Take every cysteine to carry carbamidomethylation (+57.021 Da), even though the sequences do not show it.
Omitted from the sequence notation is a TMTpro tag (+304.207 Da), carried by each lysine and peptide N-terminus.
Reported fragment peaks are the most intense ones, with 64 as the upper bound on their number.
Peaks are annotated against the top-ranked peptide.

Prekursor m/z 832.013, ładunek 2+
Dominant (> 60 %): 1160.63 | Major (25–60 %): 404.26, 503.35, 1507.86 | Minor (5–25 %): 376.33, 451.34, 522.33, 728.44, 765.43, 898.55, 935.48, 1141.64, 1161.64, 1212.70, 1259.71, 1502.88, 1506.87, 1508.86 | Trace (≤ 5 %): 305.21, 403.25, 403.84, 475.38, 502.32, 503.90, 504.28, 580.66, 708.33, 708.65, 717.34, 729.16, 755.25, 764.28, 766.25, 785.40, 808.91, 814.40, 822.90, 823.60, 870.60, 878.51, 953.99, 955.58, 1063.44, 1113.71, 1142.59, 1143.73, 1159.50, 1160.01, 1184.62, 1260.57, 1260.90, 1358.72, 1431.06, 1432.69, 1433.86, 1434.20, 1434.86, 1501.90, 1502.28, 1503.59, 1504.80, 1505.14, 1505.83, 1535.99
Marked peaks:
* 451.34 = y1
* 522.33 = y2
* 708.33 = y3
* 765.43 = y4
* 878.51 = y5
* 935.48 = y6
* 1160.63 = y8
* 1259.71 = y9
* 404.26 = b1
* 503.35 = b2
* 728.44 = b4
* 785.40 = b5
* 898.55 = b6
* 955.58 = b7
* 1141.64 = b8
* 1212.70 = b9
* 376.33 = a1
* 475.38 = a2
* 1113.71 = a8
* 822.90 = precursor-H2O²⁺
* 766.25 = y4 iso1
* 1142.59 = b8 iso1
* 1161.64 = y8 iso1
* 1260.57 = y9 iso1
Suggested sequence: VVPQGLGWAK (0.99)
Intensity explained: 73%
Backbone bonds with an ion: 8 of 9
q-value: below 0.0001
Residues the ladder does not order: P3-Q4

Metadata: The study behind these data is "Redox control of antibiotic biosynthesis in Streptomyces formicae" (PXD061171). The sample is from Streptomyces formicae. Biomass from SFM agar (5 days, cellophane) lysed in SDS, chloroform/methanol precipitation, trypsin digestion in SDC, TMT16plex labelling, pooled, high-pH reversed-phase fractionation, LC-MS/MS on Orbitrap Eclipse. Sample details: material: whole-cell biomass; medium: SFM agar; time: 5 days growth. The sample was digested using trypsin. Acquired on Orbitrap Eclipse with CID. Fragment masses are of low resolution, good to about 0.5 m/z.